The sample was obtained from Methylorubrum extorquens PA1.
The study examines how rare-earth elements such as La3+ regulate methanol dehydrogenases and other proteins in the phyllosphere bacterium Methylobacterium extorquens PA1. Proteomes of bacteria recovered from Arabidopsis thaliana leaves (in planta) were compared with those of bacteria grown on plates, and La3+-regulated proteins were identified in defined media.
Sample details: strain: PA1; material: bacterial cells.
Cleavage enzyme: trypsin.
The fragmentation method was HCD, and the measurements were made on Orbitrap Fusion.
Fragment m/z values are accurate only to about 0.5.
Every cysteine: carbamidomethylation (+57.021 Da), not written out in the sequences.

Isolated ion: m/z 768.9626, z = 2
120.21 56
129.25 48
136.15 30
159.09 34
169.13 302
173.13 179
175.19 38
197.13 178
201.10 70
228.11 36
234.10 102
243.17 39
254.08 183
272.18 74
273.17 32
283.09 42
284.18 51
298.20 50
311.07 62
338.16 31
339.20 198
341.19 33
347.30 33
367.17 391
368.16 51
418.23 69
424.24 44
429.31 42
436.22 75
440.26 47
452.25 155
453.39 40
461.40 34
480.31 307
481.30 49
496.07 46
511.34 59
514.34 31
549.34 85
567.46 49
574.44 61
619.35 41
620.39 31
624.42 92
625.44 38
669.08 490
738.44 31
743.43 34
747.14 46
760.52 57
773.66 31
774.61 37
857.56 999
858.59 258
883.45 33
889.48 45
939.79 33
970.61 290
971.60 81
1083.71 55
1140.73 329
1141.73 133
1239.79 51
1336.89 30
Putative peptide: SIPVGLLPWGVAISK (99%)
PTMs: none
Share of listed intensity explained: 54%
Cleavages seen: 10 of 14
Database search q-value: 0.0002
Residues the ladder does not order: S1-I2, P8-W9, G10-V11, S14-K15
Fragment matches:
- 129.25: y1-H2O
- 159.09: Imm-W
- 173.13: a2
- 201.10: b2
- 234.10: y2
- 298.20: b3
- 347.30: y3
- 418.23: y4
- 429.31: y8++
- 436.22: b5-H2O
- 549.34: b6-H2O
- 567.46: b6
- 574.44: y6
- 669.08: y13++
- 743.43: y7-NH3
- 857.56: y8
- 858.59: y8 isotope
- 970.61: y9
- 971.60: y9 isotope
- 1083.71: y10
- 1140.73: y11
- 1141.73: y11 isotope
- 1239.79: y12
- 1336.89: y13